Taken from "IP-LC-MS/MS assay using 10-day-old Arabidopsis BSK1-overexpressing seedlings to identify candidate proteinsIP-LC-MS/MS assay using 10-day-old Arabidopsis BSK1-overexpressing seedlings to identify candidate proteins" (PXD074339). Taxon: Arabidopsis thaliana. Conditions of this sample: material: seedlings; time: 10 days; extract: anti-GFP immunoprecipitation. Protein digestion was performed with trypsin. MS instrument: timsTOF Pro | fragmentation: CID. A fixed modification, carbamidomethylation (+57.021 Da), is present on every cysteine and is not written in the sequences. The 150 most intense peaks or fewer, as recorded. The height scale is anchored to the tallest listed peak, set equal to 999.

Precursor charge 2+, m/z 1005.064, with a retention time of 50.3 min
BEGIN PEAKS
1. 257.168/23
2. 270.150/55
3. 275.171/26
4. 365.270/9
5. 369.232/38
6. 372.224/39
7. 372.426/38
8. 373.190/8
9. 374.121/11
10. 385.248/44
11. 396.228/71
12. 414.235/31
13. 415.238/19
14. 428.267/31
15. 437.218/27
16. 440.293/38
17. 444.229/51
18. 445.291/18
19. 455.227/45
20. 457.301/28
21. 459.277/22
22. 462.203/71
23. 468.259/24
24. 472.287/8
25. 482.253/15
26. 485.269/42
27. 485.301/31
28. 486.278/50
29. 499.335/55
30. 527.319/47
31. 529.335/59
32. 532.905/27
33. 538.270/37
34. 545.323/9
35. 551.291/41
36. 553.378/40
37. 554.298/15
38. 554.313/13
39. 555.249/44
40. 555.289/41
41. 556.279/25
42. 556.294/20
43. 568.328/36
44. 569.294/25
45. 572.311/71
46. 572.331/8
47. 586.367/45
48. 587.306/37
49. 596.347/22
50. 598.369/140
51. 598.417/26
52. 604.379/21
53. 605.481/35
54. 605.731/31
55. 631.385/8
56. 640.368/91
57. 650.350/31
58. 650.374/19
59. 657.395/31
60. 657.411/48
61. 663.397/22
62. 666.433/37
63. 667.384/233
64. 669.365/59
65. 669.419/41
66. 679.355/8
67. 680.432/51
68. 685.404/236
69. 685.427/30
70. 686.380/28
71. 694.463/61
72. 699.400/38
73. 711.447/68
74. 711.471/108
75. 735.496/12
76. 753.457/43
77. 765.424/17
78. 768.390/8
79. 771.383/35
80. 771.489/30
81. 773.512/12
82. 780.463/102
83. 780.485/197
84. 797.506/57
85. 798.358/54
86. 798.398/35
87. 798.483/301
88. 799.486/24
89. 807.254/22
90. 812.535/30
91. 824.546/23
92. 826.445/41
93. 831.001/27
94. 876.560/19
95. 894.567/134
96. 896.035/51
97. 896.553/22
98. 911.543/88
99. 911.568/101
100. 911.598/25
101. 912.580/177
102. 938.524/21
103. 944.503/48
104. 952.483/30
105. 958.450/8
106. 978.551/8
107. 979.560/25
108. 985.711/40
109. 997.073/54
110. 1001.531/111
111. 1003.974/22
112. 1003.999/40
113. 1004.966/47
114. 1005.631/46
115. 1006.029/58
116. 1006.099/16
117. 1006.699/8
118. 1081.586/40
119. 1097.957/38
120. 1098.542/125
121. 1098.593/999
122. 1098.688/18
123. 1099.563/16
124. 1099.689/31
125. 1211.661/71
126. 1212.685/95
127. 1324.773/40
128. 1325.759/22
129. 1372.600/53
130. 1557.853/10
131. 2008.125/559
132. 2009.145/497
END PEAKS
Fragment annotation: 275.171 -> y2; 631.385 -> y6; 944.503 -> y9; 1001.531 -> y10; 1098.593 -> y11; 1211.661 -> y12; 1324.773 -> y13; 385.248 -> b4; 472.287 -> b5; 685.404 -> b7; 798.483 -> b8; 911.568 -> b9; 527.319 -> y5-NH3; 569.294 -> b6-NH3; 667.384 -> b7-H2O; 780.463 -> b8-H2O; 657.395 -> a7; 2009.145 -> prec; 440.293 -> NVIL internal; 555.249 -> PGPTDS internal; 799.486 -> b8 isotope
Candidates: {"ISLASNVILPGPTDSVAVQK": 0.90}
PTMs: none; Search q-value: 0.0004; Organism: Arabidopsis thaliana; Precursor neutral mass: 2008.113 Da; Order not fixed by the main ion series: I1-A4, N6-V7, P12-D14, S15-V18, Q19-K20